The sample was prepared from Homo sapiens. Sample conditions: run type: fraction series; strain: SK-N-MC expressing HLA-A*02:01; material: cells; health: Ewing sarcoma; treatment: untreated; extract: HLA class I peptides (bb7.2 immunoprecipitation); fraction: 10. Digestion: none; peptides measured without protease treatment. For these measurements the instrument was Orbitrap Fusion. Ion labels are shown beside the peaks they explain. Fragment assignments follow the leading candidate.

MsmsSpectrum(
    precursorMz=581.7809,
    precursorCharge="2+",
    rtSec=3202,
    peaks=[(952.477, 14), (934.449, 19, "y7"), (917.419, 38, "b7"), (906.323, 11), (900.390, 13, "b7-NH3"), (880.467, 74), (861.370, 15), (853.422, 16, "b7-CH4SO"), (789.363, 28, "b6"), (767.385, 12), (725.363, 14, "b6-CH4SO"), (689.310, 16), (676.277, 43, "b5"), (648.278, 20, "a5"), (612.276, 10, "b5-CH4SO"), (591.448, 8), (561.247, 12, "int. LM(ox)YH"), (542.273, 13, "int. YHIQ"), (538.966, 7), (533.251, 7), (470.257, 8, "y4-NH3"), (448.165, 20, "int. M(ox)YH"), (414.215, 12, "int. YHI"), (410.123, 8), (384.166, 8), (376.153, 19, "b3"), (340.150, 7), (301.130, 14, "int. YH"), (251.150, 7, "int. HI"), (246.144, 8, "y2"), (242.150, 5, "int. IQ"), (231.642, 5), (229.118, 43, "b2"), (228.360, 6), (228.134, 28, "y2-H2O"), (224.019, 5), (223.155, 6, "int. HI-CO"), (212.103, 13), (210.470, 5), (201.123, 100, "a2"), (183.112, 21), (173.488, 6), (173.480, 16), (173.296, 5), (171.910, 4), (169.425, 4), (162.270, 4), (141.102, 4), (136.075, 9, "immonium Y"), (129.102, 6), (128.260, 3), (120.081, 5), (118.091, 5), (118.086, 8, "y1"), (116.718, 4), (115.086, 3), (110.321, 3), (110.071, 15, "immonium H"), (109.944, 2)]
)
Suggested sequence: DLM(ox)YHIQQV (leaning); or KSESEDLQQV (doubtful)
Another sequence also explains some of the peaks.
Measured neutral mass: 1161.547 Da